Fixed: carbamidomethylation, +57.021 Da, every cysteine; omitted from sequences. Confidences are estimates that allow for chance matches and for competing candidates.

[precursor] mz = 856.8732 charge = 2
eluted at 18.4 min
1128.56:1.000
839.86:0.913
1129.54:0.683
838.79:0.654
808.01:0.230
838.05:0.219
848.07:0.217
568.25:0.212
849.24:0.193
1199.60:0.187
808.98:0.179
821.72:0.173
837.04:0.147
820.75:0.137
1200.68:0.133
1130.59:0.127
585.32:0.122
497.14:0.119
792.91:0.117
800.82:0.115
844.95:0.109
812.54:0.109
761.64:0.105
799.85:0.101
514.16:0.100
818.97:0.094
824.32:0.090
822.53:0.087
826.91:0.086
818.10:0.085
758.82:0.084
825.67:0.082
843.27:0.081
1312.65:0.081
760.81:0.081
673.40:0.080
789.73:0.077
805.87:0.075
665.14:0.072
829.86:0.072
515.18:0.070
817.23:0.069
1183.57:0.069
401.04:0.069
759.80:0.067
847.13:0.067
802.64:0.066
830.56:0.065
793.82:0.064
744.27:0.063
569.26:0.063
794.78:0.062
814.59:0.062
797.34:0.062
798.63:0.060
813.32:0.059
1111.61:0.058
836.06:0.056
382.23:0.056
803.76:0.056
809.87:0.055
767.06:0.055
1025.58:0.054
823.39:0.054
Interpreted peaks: 848.07 parent-H2O++; 665.14 y6; 1183.57 y11
Likeliest peptide: LQGACSSCPSQSATMK (prob. 0.90)
PTMs: only the fixed ones
Calculated monoisotopic mass: 1711.7328 Da
Backbone bonds with an ion: 2 of 15
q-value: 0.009
Observed mass: 1711.732 Da

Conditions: Sample origin: Chlamydomonas reinhardtii. Peptides were produced with trypsin as the protease. MS2 fragmentation method: CID. The fragment scans are low resolution (about ±0.5 m/z).